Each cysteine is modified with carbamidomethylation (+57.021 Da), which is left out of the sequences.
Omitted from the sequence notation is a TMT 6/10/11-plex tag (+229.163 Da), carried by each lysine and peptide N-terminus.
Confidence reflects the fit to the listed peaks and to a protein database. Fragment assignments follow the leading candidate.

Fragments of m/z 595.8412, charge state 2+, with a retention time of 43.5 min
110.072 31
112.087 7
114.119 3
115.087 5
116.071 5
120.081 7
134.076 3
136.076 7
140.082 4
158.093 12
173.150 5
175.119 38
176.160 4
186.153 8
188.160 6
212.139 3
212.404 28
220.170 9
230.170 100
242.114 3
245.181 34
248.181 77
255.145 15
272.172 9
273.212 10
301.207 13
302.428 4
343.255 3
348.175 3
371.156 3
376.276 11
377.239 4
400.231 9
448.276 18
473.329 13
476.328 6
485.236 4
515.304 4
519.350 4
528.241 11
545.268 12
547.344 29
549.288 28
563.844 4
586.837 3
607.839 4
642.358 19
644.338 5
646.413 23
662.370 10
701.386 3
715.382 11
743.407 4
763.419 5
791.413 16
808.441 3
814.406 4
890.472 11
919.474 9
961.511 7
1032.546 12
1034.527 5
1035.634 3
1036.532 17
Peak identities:
112.087,Imm-R-NH3
120.081,Imm-F
158.093,y1-NH3
175.119,y1
230.170,whole tag
242.114,int. PGS
273.212,a1
301.207,b1
371.156,int. PGSE
448.276,b2
519.350,a3
528.241,y5-NH3
545.268,y5
547.344,b3
586.837,prec-H2O^2+
644.338,y6
646.413,b4
743.407,y7
890.472,y8
Ranking:
  AFVVPGSER, probability 99%
Mods: only the fixed ones | Formula: C51[13C]4H88N13[15N]O15 | Monoisotopic mass: 1189.6658 Da | Precursor mass error: +1.7 ppm | Intensity explained: 40% | Backbone bonds with an ion: 5 of 8 | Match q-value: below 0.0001 | Measured neutral mass: 1189.668 Da | Order not fixed by the main ion series: P5-E8
Probably co-isolated: FGDLEQPR, 2+, precursor 595.82. Ions: y2 272.172, y3 400.231, b3 549.288, y5 642.358, b4 662.370, b5 791.413, y7 814.406, b6 919.474

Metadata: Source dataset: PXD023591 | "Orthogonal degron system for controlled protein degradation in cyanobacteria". The analysed material came from Synechococcus elongatus PCC 7942 = FACHB-805. The study installs and optimizes an orthogonal degron system for inducible, controlled protein degradation in the cyanobacterium Synechococcus elongatus PCC 7942. Proteome-wide effects were assessed by TMT-labelled quantitative proteomics comparing uninduced cultures with cultures induced for 2 h and 4 h, three replicates each, all multiplexed in one run. Recorded for this sample: strain: PCC 7942; method: TMT labelling, nanoLC-MS/MS Q Exactive HF-X, HCD DDA; mixed conditions: uninduced, 2 h induced, 4 h induced degron system (3 replicates each). For digestion, trypsin was used.